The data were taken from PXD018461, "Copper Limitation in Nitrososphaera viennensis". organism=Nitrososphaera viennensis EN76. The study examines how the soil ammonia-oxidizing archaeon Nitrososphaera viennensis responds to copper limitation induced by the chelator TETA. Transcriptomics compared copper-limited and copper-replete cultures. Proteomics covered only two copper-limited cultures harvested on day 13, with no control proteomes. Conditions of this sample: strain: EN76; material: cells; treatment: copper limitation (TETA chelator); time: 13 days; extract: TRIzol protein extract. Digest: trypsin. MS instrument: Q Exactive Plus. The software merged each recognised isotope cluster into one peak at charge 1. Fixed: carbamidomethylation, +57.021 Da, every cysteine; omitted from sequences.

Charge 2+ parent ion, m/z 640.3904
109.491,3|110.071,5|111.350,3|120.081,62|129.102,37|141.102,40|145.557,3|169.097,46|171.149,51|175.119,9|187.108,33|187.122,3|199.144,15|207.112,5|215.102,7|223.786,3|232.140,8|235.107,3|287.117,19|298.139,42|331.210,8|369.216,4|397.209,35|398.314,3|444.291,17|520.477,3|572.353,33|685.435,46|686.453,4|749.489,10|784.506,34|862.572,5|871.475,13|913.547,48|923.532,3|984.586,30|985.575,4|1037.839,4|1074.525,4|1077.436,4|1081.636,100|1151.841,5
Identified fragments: internal PA-CO = 141.102; internal PA = 169.097; a2 = 171.149; y1 = 175.119; b2 = 199.144; y2 = 232.140; internal PAE = 298.139; y3 = 331.210; internal VPAE = 397.209; y4 = 444.291; y5 = 572.353; y6 = 685.435; y7 = 784.506; y8 = 913.547; y9 = 984.586; y10 = 1081.636
Proposed sequence: VVPAEVIQIVGR
P(correct): 99%
Formula: C58H102N16O16; Calculated monoisotopic mass: 1278.7660 Da; Explained intensity: 69%; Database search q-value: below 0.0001; Species: Nitrososphaera viennensis; Order not shown by the fragments: none